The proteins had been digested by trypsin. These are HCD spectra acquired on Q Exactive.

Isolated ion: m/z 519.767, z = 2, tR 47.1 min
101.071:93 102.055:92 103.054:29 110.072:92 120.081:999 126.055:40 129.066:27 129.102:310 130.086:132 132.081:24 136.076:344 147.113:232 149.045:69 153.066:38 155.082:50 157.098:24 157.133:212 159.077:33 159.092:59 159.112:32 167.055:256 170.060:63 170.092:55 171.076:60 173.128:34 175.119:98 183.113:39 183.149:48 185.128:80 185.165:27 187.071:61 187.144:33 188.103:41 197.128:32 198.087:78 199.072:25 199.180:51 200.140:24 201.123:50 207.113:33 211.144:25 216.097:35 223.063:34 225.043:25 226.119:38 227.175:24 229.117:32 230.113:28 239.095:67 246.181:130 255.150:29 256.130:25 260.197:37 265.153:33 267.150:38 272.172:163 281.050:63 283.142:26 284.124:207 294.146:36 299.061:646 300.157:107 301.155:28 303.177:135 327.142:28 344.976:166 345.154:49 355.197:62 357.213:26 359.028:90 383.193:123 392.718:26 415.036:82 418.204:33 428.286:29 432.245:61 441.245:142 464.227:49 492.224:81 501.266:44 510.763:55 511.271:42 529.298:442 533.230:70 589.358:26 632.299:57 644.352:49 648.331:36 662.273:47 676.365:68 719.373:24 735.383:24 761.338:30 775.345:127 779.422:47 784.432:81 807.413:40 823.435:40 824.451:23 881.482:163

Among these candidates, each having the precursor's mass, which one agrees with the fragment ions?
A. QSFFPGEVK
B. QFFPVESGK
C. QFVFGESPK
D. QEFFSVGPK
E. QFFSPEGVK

Choice A, QSFFPGEVK. Totals of matched b and y ions: 8 for A, 1 for B, 1 for C, 1 for D and 5 for E.

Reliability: 99%
Matched peaks: 120.081 [immonium F] | 529.298 [y5] | 129.102 [y1-H2O] | 147.113 [y1] | 284.124 [int(PGE)] | 130.086 [y1-NH3] | 246.181 [y2] | 775.345 [b7-H2O] | 383.193 [int(PGEV)] | 101.071 [a1] | 102.055 [immonium E] | 492.224 [b4-H2O] | 198.087 [b2-H2O] | 676.365 [y6] | 432.245 [y4] | 510.763 [prec-H2O++] | 345.154 [b3-H2O] | 188.103 [a2] | 823.435 [y7] | 216.097 [b2] | 265.153 [y5++] | 357.213 [y3-H2O] | 199.072 [b2-NH3]